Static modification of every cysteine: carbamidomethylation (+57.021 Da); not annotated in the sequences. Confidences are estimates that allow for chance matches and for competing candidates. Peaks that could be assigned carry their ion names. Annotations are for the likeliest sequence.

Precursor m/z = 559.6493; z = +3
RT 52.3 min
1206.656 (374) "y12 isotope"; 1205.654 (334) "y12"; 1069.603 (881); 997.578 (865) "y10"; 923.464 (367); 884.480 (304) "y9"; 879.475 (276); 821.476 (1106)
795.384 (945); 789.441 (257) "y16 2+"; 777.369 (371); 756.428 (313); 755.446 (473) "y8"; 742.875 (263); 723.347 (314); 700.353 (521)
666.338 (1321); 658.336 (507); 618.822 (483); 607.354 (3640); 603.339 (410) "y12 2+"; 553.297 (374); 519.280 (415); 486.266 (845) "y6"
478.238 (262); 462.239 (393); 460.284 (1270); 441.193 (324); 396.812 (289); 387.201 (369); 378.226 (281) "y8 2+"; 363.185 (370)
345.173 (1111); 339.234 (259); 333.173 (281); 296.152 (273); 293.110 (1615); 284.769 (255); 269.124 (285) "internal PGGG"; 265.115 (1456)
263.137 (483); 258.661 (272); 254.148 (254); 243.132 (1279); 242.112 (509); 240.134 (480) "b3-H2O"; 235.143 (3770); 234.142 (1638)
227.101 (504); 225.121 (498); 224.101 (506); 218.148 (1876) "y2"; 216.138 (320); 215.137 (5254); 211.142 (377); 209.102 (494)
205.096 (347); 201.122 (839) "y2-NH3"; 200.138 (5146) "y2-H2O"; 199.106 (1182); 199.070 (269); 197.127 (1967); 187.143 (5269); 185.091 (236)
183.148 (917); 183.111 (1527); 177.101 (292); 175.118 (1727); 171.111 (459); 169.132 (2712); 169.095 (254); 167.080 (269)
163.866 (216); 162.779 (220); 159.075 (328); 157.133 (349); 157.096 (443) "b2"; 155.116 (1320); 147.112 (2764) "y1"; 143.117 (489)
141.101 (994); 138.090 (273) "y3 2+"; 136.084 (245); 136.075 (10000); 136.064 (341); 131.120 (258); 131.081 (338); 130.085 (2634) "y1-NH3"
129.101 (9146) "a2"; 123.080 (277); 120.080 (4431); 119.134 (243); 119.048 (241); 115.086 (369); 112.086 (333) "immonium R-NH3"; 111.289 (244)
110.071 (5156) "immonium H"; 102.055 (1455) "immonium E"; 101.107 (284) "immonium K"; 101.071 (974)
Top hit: VGTTIHAIELRPGGGAK - strong
Modifications: none; Monoisotopic mass: 1675.9370 Da; Error: -6.5 ppm; Matched intensity: 32%; Source protein: Large ribosomal subunit protein uL2 (rplB, Q9L0D7); Species: Streptomyces coelicolor; Termini: one end was not made by the enzyme; Stretches of unproven order: T3-I5, H6-A7, L10-R11, P12-G14

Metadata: Sample organism: Streptomyces coelicolor A3(2). Recorded for this sample: strain: A3(2); material: 70S ribosome fraction; genotype: wblC deletion mutant; treatment: tetracycline; dose: 0.25 µg/ml; time: 2 h. Proteolytic enzyme: trypsin. These are HCD spectra acquired on Q Exactive.